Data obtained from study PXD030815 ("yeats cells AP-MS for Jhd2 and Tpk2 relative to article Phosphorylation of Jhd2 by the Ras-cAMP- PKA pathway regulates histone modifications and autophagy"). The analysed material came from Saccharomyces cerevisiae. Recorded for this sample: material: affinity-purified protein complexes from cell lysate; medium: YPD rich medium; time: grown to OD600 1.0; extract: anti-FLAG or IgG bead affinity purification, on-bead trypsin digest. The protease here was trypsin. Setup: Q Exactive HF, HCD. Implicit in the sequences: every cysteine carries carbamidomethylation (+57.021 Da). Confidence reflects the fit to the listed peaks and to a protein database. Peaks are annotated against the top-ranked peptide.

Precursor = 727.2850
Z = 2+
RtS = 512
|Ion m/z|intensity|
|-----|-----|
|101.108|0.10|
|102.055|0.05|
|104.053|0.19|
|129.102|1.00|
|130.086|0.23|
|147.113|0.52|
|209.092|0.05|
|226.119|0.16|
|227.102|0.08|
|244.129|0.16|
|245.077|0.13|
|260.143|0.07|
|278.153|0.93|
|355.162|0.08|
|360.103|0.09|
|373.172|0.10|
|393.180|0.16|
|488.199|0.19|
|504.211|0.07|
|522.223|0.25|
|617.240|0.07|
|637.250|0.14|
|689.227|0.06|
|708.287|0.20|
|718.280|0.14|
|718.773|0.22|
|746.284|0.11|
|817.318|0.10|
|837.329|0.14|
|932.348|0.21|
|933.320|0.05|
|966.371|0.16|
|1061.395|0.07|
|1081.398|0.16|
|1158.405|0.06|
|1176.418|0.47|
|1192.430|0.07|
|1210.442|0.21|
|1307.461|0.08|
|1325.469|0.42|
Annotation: y1+ at 147.113; y2+ at 278.153; y3+ at 393.180; y4+ at 522.223; y5+ at 637.250; y6+ at 708.287; y7+ at 837.329; y8+ at 966.371; y9+ at 1081.398; y10+ at 1210.442; y11+ at 1325.469; b2+ at 244.129; b3+ at 373.172; b4+ at 488.199; b5+ at 617.240; b6+ at 746.284; b7+ at 817.318; b8+ at 932.348; b9+ at 1061.395; b10+ at 1176.418; b11+ at 1307.461; y1-H2O+ at 129.102; y1-NH3+ at 130.086; y2-H2O+ at 260.143; y4-H2O+ at 504.211; y10-H2O+ at 1192.430; b2-H2O+ at 226.119; b2-NH3+ at 227.102; b3-H2O+ at 355.162; b10-H2O+ at 1158.405; a1+ at 101.108; precursor-H2O++ at 718.280; precursor-NH3++ at 718.773; internal DE at 245.077; internal DED at 360.103; immonium E at 102.055; immonium M at 104.053
Candidate sequences:
- KDEDEEADEDMK (confidence 0.99)
Modifications: none
Chemical formula: C56H88N14O29S
Calculated monoisotopic mass: 1452.5562 Da
Precursor error: -0.5 ppm
Explained intensity: 98%
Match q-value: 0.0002
Source protein: Proteasome subunit alpha type-3 (PRE9, P23638)
Position in protein: 247-258
Neutral mass: 1452.555 Da